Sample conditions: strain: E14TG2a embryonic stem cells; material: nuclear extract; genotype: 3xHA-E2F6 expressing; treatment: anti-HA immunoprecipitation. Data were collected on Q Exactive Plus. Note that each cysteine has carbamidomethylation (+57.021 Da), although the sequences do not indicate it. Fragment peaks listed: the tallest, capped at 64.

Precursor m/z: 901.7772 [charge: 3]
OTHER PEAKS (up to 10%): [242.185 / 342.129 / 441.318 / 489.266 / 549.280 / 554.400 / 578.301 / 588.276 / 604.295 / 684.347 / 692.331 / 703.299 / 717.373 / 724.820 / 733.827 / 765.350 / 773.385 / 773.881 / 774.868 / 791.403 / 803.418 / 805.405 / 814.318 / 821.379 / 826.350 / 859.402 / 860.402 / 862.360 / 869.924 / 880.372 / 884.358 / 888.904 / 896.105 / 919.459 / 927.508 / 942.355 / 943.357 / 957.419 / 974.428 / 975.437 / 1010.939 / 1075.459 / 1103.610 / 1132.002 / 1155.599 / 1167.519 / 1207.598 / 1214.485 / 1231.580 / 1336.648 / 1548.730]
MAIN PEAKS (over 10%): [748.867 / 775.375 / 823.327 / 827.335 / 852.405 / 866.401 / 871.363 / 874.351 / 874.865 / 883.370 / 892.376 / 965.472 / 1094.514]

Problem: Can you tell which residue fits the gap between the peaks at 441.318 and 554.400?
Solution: The separation is 113.082, consistent with leucine or isoleucine (L/I) at residue mass 113.084.

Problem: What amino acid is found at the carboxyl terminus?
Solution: Lysine (K)

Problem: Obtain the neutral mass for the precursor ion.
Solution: (m/z − 1.00728) × 3 = 2702.310 Da.

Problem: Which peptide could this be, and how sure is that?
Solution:
- LKKAIEDEGGNPDEIEVTSECNKK 0.99

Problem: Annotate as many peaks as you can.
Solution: 242.19 = b2; 342.13 = int(PDE); 441.32 = b4; 549.28 = y4; 554.40 = b5; 578.30 = b11(2+); 604.30 = y10(2+); 684.35 = b13(2+); 748.87 = b14(2+); 765.35 = y6; 774.87 = y13(2+); 775.38 = y13(2+) isotope; 805.41 = b15(2+); 821.38 = y22(3+); 860.40 = y15(2+); 866.40 = y7; 869.92 = b16(2+); 888.90 = y16(2+); 896.11 = parent-NH3(3+); 919.46 = b17(2+); 927.51 = b8; 965.47 = y8; 1010.94 = y18(2+); 1075.46 = y19(2+); 1094.51 = y9; 1132.00 = y20(2+); 1155.60 = b11; 1167.52 = y21(2+); 1207.60 = y10; 1231.58 = y22(2+); 1336.65 = y11; 1548.73 = y13